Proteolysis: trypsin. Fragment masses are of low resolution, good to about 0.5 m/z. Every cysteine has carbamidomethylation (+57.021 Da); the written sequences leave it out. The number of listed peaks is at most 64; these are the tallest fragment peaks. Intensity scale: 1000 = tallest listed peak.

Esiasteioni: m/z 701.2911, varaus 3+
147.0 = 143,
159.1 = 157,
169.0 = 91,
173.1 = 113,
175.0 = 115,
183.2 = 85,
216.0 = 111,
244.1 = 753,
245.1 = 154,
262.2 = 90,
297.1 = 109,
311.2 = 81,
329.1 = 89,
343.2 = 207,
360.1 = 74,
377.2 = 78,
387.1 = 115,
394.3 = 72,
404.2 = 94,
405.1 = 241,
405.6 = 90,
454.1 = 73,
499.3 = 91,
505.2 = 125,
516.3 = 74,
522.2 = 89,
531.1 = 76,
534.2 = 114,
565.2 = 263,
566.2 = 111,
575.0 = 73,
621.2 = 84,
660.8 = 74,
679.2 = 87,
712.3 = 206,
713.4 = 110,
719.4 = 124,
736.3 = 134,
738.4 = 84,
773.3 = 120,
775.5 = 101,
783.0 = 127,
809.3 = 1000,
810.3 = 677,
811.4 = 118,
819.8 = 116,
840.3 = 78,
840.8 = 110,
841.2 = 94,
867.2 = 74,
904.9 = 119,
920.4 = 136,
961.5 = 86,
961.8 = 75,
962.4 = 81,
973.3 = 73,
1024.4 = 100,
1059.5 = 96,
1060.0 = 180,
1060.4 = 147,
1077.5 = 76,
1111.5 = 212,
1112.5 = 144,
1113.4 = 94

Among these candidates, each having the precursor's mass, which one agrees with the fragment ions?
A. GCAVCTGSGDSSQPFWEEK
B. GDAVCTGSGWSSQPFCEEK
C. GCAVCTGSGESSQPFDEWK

Answer: B
Matched ions (b and y): 3 for A, 11 for B and 1 for C.

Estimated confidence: 99%
Assignments: y1 (147.0), W immonium (159.1), b2 (173.1), a3 (216.0), b3 (244.1), b4 (343.2), b9-H2O(2+) (394.3), y3 (405.1), y4 (565.2), y4 13C (566.2), y5 (712.3), y5 13C (713.4), y6 (809.3), y6 13C (810.3), b16-H2O(2+) (840.3), b17-H2O(2+) (904.9), y7-NH3 (920.4), b10-H2O (973.3), y8 (1024.4), b11-H2O (1060.4), y9 (1111.5), y9 13C (1112.5)